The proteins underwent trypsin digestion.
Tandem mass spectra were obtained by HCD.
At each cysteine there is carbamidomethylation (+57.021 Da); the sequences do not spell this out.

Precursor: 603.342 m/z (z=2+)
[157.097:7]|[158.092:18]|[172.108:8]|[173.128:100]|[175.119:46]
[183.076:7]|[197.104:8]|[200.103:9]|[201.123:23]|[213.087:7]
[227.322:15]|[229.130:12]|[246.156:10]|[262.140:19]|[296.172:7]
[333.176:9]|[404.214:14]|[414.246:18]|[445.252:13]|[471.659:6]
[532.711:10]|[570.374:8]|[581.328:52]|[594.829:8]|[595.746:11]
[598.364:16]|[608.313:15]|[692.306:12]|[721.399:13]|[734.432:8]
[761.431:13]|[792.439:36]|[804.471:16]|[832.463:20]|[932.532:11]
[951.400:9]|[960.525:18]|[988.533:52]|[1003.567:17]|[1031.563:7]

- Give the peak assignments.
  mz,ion
175.12,y1
246.16,y2
445.25,y4
608.31,y5
721.40,y6
792.44,y7
201.12,b2
414.25,b4
598.36,b6
761.43,b7
832.46,b8
960.53,b9
1031.56,b10
158.09,y1-NH3
229.13,y2-NH3
988.53,y9-NH3
173.13,a2
570.37,a6
804.47,a8
932.53,a9
1003.57,a10
594.83,prec-NH3(2+)
157.10,int. VG
172.11,int. AQ-CO
200.10,int. AQ

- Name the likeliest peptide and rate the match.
  TVGRALYAQAR
Match confidence: 99%
Also possible: nothing close

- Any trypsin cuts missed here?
  1 (after R4).

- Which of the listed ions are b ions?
  b2, b4, b6, b7, b8, b9 and b10.

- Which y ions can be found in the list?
  y1, y2, y4, y5, y6 and y7.

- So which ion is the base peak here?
  That peak, m/z 173.128, is a2: the first 2 residues (TV), charge 1+, minus CO.